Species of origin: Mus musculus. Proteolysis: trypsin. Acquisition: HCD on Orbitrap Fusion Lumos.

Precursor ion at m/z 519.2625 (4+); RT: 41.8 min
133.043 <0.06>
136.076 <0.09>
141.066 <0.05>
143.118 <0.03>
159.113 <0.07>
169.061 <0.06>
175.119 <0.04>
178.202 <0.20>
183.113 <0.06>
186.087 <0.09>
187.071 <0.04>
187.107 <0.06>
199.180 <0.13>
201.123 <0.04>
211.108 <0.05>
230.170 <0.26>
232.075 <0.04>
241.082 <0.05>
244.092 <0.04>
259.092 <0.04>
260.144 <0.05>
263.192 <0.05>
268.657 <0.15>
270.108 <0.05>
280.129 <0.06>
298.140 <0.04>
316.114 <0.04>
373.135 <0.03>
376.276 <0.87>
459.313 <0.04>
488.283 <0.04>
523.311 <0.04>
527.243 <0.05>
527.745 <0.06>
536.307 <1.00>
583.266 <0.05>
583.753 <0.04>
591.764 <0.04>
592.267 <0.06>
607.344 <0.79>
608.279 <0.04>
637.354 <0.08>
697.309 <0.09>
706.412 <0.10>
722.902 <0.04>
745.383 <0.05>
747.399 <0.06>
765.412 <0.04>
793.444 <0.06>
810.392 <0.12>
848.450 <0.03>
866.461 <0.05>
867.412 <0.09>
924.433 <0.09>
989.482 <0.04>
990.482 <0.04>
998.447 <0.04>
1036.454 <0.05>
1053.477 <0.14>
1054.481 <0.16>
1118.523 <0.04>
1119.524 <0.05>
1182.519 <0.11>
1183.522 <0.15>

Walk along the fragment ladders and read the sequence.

The precursor m/z of 519.2625 at charge 4+ translates to a neutral mass of 2073.021 Da.

y ladder as read from the C-terminus, with water plus a proton (19.018) as the base:
y1 376.276: +357.258 = K(+229.16)
y2 536.307: +160.031 = C(+57.02)
y3 607.344: +71.037 = A
y4 706.412: +99.068 = V
y5 793.444: +87.032 = S
Difference between MH+ and the last y ion: 1280.58 = an unresolved gap

b-ion ladder, read starting at the N-terminus, from a single proton (1.007):
b2 186.087: +185.080 = a mass that would fit A + N, or G + Q
b? 583.266: +397.179 = an unresolved gap
b? 697.309: +114.043 = N
b? 810.392: +113.083 = L/I
b? 867.412: +57.020 = G
b? 924.433: +57.021 = G
b? 1053.477: +129.044 = E
b? 1182.519: +129.042 = E

Between the cleavages of b 1182.519 and y 793.444, by the precursor mass: 99.07 = V

That gives [185.080 Da][397.179 Da]NLGGEEVSVAC[Carbamidomethyl]K[TMT6plex]; these steps do not settle the rest. Leu and Ile weigh the same, so both are written L.

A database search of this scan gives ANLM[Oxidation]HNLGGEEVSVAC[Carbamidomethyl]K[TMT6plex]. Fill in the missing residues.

AN accounts for the 185.080 gap (calc. 185.080).
LM[Oxidation]H accounts for the 397.179 gap (calc. 397.178).
The peptide's calculated mass is 2073.019 Da.

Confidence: 0.98
Identified fragments: imm. C(cam) = 133.043 | int VS-CO = 159.113 | b2-NH3 = 169.061 | b2 = 186.087 | int GE = 187.071 | int VS = 187.107 | intact tag = 230.170 | int AC[Carbamidomethyl] = 232.075 | int EE-H2O = 241.082 | int GGE = 244.092 | int EE = 259.092 | y2-NH3++ = 260.144 | y2++ = 268.657 | int GEE = 316.114 | int GGEE = 373.135 | y1 = 376.276 | b10++ = 527.243 | b10++ iso1 = 527.745 | y2 = 536.307 | b5 = 583.266 | b11++ = 591.764 | y3 = 607.344 | b6 = 697.309 | y4 = 706.412 | y5 = 793.444 | b7 = 810.392 | b8 = 867.412 | b9 = 924.433 | b10-CH4SO = 989.482 | b10-CH4SO iso1 = 990.482 | b10-NH3 = 1036.454 | b10 = 1053.477 | b10 iso1 = 1054.481 | b11-CH4SO = 1118.523 | b11-CH4SO iso1 = 1119.524 | b11 = 1182.519 | b11 iso1 = 1183.522